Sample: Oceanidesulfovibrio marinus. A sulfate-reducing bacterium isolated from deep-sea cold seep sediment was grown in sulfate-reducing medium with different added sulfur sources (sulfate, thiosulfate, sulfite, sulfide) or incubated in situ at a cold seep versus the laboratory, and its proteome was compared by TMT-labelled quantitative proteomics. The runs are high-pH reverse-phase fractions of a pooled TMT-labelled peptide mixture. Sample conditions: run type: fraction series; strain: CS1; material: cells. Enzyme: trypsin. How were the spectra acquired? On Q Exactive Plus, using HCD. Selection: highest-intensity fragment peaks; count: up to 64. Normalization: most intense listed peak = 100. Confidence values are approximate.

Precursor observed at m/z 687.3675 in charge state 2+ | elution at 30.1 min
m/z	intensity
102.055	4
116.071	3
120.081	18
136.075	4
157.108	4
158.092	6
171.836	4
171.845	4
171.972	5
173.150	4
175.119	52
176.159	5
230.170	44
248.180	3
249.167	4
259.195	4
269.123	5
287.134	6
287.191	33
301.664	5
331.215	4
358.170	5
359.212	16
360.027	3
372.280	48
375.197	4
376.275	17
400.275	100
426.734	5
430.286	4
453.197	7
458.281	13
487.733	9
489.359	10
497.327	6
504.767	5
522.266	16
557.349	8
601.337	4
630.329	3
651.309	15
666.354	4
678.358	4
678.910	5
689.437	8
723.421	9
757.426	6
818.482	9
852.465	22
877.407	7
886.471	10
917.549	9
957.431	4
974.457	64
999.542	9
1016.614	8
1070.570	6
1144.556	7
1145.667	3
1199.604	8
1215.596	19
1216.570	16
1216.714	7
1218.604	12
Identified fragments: 175.119 y(1); 375.197 y(3); 522.266 y(4); 651.309 y(5); 877.407 y(7); 974.457 y(8); 487.733 y(8) 2+; 287.191 b(1); 400.275 b(2); 497.327 b(3); 723.421 b(5); 852.465 b(6); 1070.570 b(8); 1199.604 b(9); 157.108 y(1)-H2O; 158.092 y(1)-NH3; 287.134 y(2)-NH3; 358.170 y(3)-NH3; 957.431 y(8)-NH3; 259.195 a(1); 372.280 a(2); 678.358 precursor-H2O 2+; 453.197 internal PPEE; 102.055 imm. E; 120.081 imm. F; 230.170 intact tag
Matches:
1. [TMT6plex]-GLPPEEFAER	secure
Monoisotopic mass: 1372.7190 Da | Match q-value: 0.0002 | Residues the ladder does not order: P4-E5
Apparently also in the isolation window: [TMT6plex]-EVVEAEIK[TMT6plex] [z=2] - 376.275 y(1); 458.281 b(2); 489.359 y(2); 557.349 b(3); 689.437 y(4); 757.426 b(5); 818.482 y(5); 886.471 b(6); 917.549 y(6); 1016.614 y(7)